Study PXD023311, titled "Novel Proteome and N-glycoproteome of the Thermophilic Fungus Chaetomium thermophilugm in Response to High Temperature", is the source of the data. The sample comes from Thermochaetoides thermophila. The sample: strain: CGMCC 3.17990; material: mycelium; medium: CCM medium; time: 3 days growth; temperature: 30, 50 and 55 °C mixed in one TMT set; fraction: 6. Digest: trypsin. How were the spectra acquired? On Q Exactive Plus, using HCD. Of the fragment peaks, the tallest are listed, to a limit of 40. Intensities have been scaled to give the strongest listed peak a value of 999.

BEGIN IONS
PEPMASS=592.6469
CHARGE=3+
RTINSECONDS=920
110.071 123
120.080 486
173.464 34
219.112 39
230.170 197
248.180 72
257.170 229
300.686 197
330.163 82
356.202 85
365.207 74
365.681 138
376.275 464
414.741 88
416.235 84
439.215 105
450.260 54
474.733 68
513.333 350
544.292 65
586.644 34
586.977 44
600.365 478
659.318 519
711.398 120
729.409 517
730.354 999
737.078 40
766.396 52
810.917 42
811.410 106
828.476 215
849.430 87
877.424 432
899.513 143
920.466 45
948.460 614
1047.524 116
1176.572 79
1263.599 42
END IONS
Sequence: [TMT6plex]-ADQDAFAVESHK[TMT6plex]
Chance of being right: 0.99
Modified residues: a TMT 6/10/11-plex tag on the N-terminus and a TMT 6/10/11-plex tag on K12; Molecular formula: C72[13C]8H124N18[15N]2O25; Precursor mass error: -3.8 ppm; From protein: acetyl-CoA C-acyltransferase (CTHT_0045020, G0S994); Organism: Chaetomium thermophilum; Order not fixed by the main ion series: A1-D2
Peak assignments:
376.28: y1
513.33: y2
257.17: y2 2+
600.37: y3
300.69: y3 2+
729.41: y4
365.21: y4 2+
828.48: y5
414.74: y5 2+
899.51: y6
450.26: y6 2+
416.24: b2
544.29: b3
659.32: b4
730.35: b5
877.42: b6
948.46: b7
1047.52: b8
1176.57: b9
1263.60: b10
711.40: y4-H2O
356.20: y4-H2O 2+
849.43: a6
920.47: a7
586.64: prec-H2O 3+
586.98: prec-NH3 3+
219.11: int. AF
110.07: immonium H
120.08: immonium F
230.17: whole tag